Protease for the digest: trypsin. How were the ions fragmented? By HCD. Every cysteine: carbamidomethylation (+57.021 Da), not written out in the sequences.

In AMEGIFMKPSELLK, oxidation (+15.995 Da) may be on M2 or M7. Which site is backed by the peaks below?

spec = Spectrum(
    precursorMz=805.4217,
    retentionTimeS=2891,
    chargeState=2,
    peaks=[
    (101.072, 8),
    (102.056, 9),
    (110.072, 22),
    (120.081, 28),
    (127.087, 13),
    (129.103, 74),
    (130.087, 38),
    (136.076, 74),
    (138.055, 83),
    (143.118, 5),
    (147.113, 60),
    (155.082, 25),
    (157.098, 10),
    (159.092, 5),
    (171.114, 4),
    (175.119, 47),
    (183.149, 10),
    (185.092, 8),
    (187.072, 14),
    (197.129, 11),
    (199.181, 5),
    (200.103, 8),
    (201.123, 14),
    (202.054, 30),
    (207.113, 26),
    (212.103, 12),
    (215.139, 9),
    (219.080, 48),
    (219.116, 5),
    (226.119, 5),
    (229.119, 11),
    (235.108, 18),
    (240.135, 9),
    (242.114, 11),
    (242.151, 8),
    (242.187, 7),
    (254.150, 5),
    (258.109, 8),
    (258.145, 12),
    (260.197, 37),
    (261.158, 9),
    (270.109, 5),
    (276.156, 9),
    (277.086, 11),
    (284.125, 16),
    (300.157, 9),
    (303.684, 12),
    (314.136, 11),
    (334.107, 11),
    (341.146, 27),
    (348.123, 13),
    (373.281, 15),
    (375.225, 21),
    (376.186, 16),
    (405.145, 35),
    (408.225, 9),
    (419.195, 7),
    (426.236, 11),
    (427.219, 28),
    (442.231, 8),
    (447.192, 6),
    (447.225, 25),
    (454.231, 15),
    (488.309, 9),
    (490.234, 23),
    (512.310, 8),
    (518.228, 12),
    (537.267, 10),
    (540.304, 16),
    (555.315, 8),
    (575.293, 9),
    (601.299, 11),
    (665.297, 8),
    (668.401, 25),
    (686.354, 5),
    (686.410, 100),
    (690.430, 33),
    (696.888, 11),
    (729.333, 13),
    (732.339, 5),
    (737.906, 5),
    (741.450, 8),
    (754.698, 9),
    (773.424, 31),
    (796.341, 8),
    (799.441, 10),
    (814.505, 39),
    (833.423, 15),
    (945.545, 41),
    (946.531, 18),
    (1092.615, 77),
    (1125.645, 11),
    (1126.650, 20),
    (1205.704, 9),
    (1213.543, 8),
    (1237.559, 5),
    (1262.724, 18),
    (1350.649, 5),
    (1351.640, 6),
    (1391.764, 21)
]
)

The modification is on M2: AM[+15.9949]EGIFMKPSELLK. b2 at 219.080, y8 at 945.545 and y9 at 1092.615 can be matched with the modification on M2, but not with it on M7.

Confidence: 99%
Assigned peaks:
immonium E: 102.056
immonium F: 120.081
y1-H2O: 129.103
y1-NH3: 130.087
y1: 147.113
b2-CH4SO: 155.082
b2: 219.080
y2-H2O: 242.187
y2: 260.197
b3-CH4SO: 284.125
EGI internal: 300.157
PSE internal: 314.136
M[+15.9949]EG internal: 334.107
b4-CH4SO: 341.146
b3: 348.123
y3: 373.281
b4: 405.145
PSEL internal: 427.219
KPSE internal: 442.231
M[+15.9949]EGI internal: 447.192
EGIF internal: 447.225
b5-CH4SO: 454.231
a5: 490.234
b5: 518.228
PSELL internal: 540.304
b6-CH4SO: 601.299
b6: 665.297
y6-H2O: 668.401
y6: 686.410
b7-CH4SO: 732.339
prec-CH4SO^2+: 773.424
b7: 796.341
y7: 814.505
y8: 945.545
y9: 1092.615
y10: 1205.704
b11: 1237.559
y11: 1262.724
b12: 1350.649
y12: 1391.764